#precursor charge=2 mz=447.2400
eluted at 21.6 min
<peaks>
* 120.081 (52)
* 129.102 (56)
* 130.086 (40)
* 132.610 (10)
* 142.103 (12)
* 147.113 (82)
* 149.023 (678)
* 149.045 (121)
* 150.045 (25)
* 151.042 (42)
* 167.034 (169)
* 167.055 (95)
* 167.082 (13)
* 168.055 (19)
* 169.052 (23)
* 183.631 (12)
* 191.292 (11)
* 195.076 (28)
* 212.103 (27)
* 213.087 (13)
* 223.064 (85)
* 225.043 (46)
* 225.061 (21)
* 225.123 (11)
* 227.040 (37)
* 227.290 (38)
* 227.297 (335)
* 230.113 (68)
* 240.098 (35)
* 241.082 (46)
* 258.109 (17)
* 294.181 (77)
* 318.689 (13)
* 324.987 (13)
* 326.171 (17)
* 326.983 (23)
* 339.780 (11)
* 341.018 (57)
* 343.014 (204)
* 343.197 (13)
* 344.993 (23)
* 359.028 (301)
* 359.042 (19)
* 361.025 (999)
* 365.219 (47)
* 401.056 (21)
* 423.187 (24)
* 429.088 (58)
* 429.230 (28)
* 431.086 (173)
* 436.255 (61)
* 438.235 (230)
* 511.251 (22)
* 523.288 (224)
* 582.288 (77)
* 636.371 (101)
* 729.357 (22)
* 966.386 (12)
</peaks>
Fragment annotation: {"147.113": "y1 +K", "294.181": "y2 +F", "365.219": "y3 +A", "436.255": "y4 +A", "523.288": "y5 +S", "636.371": "y6 +I", "318.689": "y6 2+", "258.109": "b2 +QE", "129.102": "y1-H2O", "130.086": "y1-NH3", "240.098": "b2-H2O", "241.082": "b2-NH3", "511.251": "b5-H2O", "582.288": "b6-H2O", "729.357": "b7-H2O", "230.113": "a2", "343.197": "a3", "438.235": "prec-H2O 2+", "120.081": "imm F"}
ID: QEISAAFK (0.99)
Modifications: none
Elemental formula: C40H64N10O13
Theoretical neutral mass: 892.4654 Da
Error: +0.0 ppm
Share of listed intensity explained: 25%
Observed mass: 892.465 Da

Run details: Organism: Homo sapiens. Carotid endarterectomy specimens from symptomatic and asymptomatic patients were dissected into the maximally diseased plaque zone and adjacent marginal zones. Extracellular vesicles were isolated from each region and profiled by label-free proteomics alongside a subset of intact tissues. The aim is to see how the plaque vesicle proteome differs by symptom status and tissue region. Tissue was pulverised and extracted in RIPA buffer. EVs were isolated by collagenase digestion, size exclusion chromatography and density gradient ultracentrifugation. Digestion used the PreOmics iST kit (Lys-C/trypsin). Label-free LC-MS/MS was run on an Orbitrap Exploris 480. The sample was digested using trypsin. Fragment spectra were generated by HCD and measured on Orbitrap Exploris 480.